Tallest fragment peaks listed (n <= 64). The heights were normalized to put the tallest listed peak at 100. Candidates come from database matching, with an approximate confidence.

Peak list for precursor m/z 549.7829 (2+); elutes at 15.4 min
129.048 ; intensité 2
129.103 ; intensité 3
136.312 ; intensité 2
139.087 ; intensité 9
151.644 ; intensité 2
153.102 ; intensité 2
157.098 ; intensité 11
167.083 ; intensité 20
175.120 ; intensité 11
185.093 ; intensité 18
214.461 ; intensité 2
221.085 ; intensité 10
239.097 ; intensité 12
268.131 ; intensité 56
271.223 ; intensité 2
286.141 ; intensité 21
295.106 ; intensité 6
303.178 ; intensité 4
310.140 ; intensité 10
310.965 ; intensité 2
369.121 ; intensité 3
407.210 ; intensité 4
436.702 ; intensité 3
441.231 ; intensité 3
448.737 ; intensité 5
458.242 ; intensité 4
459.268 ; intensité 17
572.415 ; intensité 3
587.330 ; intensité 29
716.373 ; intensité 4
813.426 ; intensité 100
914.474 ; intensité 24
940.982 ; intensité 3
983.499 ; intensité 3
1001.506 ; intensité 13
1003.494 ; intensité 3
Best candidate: PSTPEQGVQR
Match confidence: 0.99
Modifications: none
Theoretical neutral mass: 1097.5465 Da
Share of listed intensity explained: 79%
Protein match: Protein Aster-B (GRAMD1B, Q3KR37)
Location: 54-63
Protein's organism: Homo sapiens
Order not fixed by the main ion series: G7-V8
Marked peaks:
175.120,y1
303.178,y2
459.268,y4
587.330,y5
716.373,y6
813.426,y7
914.474,y8
1001.506,y9
185.093,b2
286.141,b3
448.737,y8-H2O^2
983.499,y9-H2O
167.083,b2-H2O
268.131,b3-H2O
157.098,a2

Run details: The sample material stems from Homo sapiens. Fragmentation method: HCD.